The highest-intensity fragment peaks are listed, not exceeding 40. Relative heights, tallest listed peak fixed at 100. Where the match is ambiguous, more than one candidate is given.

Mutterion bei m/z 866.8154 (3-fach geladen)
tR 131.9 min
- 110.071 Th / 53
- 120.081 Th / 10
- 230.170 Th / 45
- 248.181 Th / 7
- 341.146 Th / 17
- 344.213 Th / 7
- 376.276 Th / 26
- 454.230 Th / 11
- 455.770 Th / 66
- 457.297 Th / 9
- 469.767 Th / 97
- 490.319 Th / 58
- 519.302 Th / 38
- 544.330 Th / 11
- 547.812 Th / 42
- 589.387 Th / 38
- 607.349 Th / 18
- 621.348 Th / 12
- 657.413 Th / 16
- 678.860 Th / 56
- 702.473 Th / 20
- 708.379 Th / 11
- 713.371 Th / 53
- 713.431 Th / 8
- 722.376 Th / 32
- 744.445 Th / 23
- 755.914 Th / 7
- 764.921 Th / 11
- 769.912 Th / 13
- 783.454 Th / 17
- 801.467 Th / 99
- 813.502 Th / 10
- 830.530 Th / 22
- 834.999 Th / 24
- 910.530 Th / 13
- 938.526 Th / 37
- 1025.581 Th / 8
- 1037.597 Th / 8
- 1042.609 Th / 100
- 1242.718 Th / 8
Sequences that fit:
1) [TMT6plex]-NLSLSGHVGFDSLPDQLVNK[TMT6plex] (prob. 0.99)
Explained intensity: 87% | Bond coverage: 18 of 19 | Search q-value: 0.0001 | Protein match: Septin 11 (SEPTIN11, A0ABI8A0Q8) | Position in protein: 172-191
Peak assignments: {"110.071": "immonium H", "120.081": "immonium F", "230.170": "intact tag", "341.146": "internal PDQ", "344.213": "b1", "376.276": "y1", "454.230": "internal LPDQ", "457.297": "b2", "469.767": "b7++", "490.319": "y2", "519.302": "b8++", "544.330": "b3", "547.812": "b9++", "589.387": "y3", "621.348": "b10++", "657.413": "b4", "678.860": "b11++", "702.473": "y4", "713.371": "b12-H2O++", "722.376": "b12++", "744.445": "b5", "769.912": "b13-H2O++", "783.454": "b6-H2O", "801.467": "b6", "813.502": "y5-NH3", "830.530": "y5", "910.530": "a7", "938.526": "b7", "1025.581": "y7-NH3", "1037.597": "b8", "1042.609": "y7", "1242.718": "y9"}

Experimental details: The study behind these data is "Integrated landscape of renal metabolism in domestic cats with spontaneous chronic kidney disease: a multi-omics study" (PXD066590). The material is from Felis catus. Sample conditions: material: kidney medulla. Proteins were subjected to digestion with trypsin. The instrument used was Orbitrap Fusion Lumos.